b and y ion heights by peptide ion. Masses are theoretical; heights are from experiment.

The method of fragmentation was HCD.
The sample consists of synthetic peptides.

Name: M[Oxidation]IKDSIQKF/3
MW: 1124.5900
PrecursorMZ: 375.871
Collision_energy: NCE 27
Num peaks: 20
166.086 56 y1
195.114 4 b3²⁺
211.624 11 y3²⁺
261.127 11 b2
268.166 11 y4²⁺
294.181 58 y2
296.144 7 b5²⁺
311.682 18 y5²⁺
369.195 2 y6²⁺
389.222 4 b3
422.240 100 y3
433.243 28 y7²⁺
489.785 21 y8²⁺
504.249 16 b4
535.324 12 y4
591.281 86 b5
622.356 12 y5
704.365 4 b6
737.383 11 y6
865.478 2 y7

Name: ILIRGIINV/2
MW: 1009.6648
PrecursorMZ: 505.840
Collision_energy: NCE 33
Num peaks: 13
118.086 22 y1
227.175 26 b2
232.129 43 y2
333.737 4 b6²⁺
345.213 3 y3
496.361 12 b4
553.382 21 b5
666.466 95 b6
671.420 9 y6
779.550 100 b7
784.504 64 y7
893.593 56 b8
897.588 25 y8

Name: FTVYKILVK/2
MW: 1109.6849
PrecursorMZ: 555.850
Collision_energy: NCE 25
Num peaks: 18
147.113 37 y1
246.181 14 y2
249.123 60 b2
348.192 6 b3
359.265 8 y3
431.792 72 y7²⁺
433.263 2 b7²⁺
472.349 14 y4
482.315 61 y8²⁺
511.255 6 b4
600.444 22 y5
639.350 4 b5
752.434 12 b6
763.508 80 y6
862.576 100 y7
865.518 19 b7
963.624 14 y8
964.587 37 b8

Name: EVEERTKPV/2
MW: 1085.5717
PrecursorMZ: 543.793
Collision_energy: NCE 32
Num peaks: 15
118.086 1 y1
215.139 100 y2
229.118 10 b2
343.234 3 y3
365.216 3 y6²⁺
429.738 6 y7²⁺
479.272 10 y8²⁺
485.254 12 b8²⁺
600.383 4 y5
643.305 3 b5
729.425 11 y6
858.468 36 y7
872.447 68 b7
957.536 3 y8
969.500 2 b8

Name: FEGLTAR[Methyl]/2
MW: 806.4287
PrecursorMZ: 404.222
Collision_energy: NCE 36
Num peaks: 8
189.135 44 y1
260.172 8 y2
277.118 15 b2
334.140 7 b3
361.219 22 y3
474.303 6 y4
531.325 100 y5
660.367 32 y6

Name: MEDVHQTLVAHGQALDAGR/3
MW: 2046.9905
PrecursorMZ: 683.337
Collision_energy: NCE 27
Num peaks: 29
175.119 9 y1
261.090 7 b2
303.178 36 y3
376.117 25 b3
462.736 34 y9²⁺
475.186 5 b4
498.254 14 y10²⁺
531.289 6 y5
547.789 8 y11²⁺
562.774 26 b10²⁺
602.326 9 y6
612.245 11 b5
631.303 22 b11²⁺
654.855 31 y13²⁺
659.814 11 b12²⁺
718.884 32 y14²⁺
723.843 11 b13²⁺
730.384 9 y7
740.303 9 b6
759.362 7 b14²⁺
787.406 100 y8
836.948 7 y16²⁺
873.417 28 b16²⁺
894.461 22 y17²⁺
924.465 17 y9
954.435 8 b8
958.982 11 y18²⁺
1053.503 7 b9
1124.541 32 b10

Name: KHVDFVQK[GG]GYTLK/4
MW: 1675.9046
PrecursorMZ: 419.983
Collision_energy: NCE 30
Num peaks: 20
147.113 85 y1
240.632 22 b4²⁺
260.197 37 y2
266.161 16 b2
314.166 10 b5²⁺
361.245 41 y3
363.700 9 b6²⁺
365.230 10 b3
412.237 6 y6²⁺
427.730 12 b7²⁺
524.308 27 y4
525.801 6 y8²⁺
548.799 5 b8²⁺
581.329 100 y5
599.335 11 y9²⁺
627.325 55 b5
726.393 29 b6
823.467 12 y6
854.452 10 b7
951.526 5 y7